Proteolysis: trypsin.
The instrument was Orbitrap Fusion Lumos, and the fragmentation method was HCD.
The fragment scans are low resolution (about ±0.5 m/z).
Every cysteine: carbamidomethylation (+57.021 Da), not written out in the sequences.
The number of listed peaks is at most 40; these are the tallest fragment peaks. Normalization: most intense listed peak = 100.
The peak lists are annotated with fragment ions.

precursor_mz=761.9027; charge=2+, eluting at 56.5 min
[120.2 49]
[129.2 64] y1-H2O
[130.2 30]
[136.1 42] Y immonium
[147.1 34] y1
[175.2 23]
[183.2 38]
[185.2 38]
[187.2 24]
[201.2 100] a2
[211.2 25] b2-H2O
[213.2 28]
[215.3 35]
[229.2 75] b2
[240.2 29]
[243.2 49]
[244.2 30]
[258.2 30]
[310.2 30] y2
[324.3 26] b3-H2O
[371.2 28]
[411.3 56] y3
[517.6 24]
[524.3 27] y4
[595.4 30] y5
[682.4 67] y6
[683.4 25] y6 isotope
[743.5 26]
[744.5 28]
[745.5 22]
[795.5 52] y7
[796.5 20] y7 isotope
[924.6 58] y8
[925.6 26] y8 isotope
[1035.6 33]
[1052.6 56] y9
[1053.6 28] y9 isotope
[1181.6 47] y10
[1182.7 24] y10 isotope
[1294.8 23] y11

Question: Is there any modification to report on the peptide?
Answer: No, none.

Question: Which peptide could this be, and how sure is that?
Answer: EVLEQEISAITYK, near certain, 99%

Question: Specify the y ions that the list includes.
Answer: y1, y2, y3, y4, y5, y6, y7, y8, y9, y10 and y11.

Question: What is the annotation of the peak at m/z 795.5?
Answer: The peak at m/z 795.5 comes from y7, that is, the last 7 residues (ISAITYK), charge 1+.

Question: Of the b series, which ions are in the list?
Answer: b2.